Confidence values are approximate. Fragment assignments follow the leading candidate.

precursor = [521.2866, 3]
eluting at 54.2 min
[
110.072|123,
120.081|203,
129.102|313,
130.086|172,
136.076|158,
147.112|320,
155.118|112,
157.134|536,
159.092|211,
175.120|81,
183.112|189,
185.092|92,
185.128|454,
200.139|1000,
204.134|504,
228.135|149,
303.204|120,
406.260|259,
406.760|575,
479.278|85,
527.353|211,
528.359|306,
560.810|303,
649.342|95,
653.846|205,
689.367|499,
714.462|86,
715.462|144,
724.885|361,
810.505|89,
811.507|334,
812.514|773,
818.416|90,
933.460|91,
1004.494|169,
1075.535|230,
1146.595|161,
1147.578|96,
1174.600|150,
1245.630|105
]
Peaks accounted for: 129.10 y1-18 | 130.09 y1-17 | 136.08 Imm-Y | 147.11 y1 | 157.13 a2 | 159.09 Imm-W | 185.13 b2 | 204.13 y2 | 228.14 internal AVG | 303.20 y3 | 479.28 y9^2 | 560.81 y10^2 | 653.85 y11^2 | 689.37 y12^2 | 724.89 y13^2
Best match: LAAWYQRVEAAVGK (99%)
Modified residues: none | Chemical formula: C72H112N20O19 | Precursor mass error: -2.1 ppm | Intensity explained: 43% | Backbone bonds with an ion: 8 of 13 | Protein: Glutathione S-transferase theta-1 (Gstt1, Q64471) | Location: 191-204 | Species: Mus musculus | Neutral mass: 1560.838 Da | Residues the ladder does not order: Q6-A11

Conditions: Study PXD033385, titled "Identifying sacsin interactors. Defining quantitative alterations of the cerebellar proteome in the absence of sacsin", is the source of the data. The study's record names Homo sapiens and Mus musculus. The sample: strain: C57BL/6; material: cerebellum; genotype: wild type; extract: whole tissue lysate (8 M urea); method: Orbitrap Exploris 480. Protease used: trypsin. Spectra were acquired by HCD fragmentation.